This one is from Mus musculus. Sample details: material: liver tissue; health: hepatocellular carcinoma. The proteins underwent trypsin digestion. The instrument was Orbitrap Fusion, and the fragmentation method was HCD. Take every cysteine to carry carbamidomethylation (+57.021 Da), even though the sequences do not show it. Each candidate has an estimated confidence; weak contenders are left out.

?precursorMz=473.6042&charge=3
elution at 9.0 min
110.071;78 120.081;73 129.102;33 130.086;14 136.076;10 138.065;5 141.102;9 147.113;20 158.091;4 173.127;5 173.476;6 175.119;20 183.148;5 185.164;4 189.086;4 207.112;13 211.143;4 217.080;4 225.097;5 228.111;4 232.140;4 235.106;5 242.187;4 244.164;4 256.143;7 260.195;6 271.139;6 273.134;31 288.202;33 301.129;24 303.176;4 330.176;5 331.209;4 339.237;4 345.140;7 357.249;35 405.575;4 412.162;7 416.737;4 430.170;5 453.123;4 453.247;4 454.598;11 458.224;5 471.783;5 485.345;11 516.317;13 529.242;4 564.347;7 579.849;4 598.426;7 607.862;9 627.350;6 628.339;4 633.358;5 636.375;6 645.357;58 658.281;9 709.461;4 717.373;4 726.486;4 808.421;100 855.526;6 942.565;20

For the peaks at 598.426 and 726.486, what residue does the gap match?
The match is glutamine (Q): gap 128.060, residue mass 128.059.

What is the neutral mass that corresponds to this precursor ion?
1417.791 Da = 3 × (m/z − 1.00728).

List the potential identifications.
FSK(+114.04)SEQLKPLK
Estimated probability: 0.99

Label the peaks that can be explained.
147.11 is y1+, 260.20 is y2+, 357.25 is y3+, 485.35 is y4+, 598.43 is y5+, 726.49 is y6+, 855.53 is y7+, 942.57 is y8+, 471.78 is y8++, 636.38 is y10++, 235.11 is b2+, 129.10 is y1-H2O+, 130.09 is y1-NH3+, 242.19 is y2-H2O+, 339.24 is y3-H2O+, 709.46 is y6-NH3+, 628.34 is b10-NH3++, 207.11 is a2+, 345.14 is SEQ internal, 458.22 is SEQL internal, 120.08 is Imm-F

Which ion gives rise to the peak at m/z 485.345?
m/z 485.345 is assigned as y4+, that is, the last 4 residues (KPLK), charge 1+.

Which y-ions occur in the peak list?
y1, y2, y3, y4, y5, y6, y7, y8 and y10.

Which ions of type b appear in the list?
b2.